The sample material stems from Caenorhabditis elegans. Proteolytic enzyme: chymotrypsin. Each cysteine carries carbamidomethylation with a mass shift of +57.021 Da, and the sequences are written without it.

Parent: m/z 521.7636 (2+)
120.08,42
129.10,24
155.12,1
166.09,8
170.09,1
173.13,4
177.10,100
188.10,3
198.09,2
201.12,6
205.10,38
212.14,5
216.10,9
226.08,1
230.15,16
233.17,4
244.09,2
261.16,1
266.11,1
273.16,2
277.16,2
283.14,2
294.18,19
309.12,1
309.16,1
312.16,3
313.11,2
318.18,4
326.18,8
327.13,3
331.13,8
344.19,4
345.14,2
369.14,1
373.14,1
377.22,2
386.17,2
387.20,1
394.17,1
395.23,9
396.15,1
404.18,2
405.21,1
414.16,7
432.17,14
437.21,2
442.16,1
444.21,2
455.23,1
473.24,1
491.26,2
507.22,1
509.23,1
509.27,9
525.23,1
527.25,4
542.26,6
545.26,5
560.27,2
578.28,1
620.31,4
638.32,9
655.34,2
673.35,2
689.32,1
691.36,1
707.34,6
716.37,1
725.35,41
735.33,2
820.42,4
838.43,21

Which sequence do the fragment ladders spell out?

The precursor has m/z 521.7636 and charge 2+, which gives a neutral mass of 1041.513 Da.

y-ion ladder, read starting at the C-terminus, from H2O plus a proton (19.018):
y1 166.09: +147.07 = F
y2 294.18: +128.09 = K
y3 395.23: +101.05 = T
y4 509.27: +114.04 = N
y5 638.32: +129.05 = E
y6 725.35: +87.03 = S
y7 838.43: +113.08 = L/I
Delta (MH+ - last y): 204.09 = a gap consistent with F + G

b series, read from the N-terminus, beginning at a proton (1.007):
b2 205.10: +204.09 = a gap consistent with F + G
b3 318.18: +113.08 = L/I
b4 405.21: +87.03 = S

Together the steps give {204.09}LSENTKF, with each open stretch written as its mass. Read L as L or I.

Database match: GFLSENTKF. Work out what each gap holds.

The gap of 204.09 is GF, calculated 204.090.
Total: 1041.513 Da calculated, 1041.513 Da from the precursor.

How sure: 99%
Interpreted peaks: {"177.10": "a2", "120.08": "immonium F", "725.35": "y6", "205.10": "b2", "838.43": "y7", "294.18": "y2", "230.15": "int(TK)", "432.17": "int(SENT)", "638.32": "y5", "216.10": "int(NT)", "395.23": "y3", "509.27": "y4", "166.09": "y1", "331.13": "int(SEN)", "326.18": "int(NTK-H2O)", "707.34": "y6-H2O", "201.12": "int(LS)", "212.14": "int(TK-H2O)", "620.31": "y5-H2O", "344.19": "int(NTK)", "318.18": "b3", "173.13": "int(LS-CO)", "233.17": "int(FL-CO)", "820.42": "y7-H2O", "327.13": "int(ENT-H2O)", "188.10": "int(NT-CO)", "444.21": "int(LSEN)", "345.14": "int(ENT)", "198.09": "int(NT-H2O)", "244.09": "int(EN)", "277.16": "y2-NH3", "491.26": "y4-H2O", "377.22": "y3-H2O", "313.11": "int(SEN-H2O)", "405.21": "b4", "226.08": "int(EN-H2O)", "261.16": "int(FL)", "473.24": "int(ENTK)", "387.20": "b4-H2O"}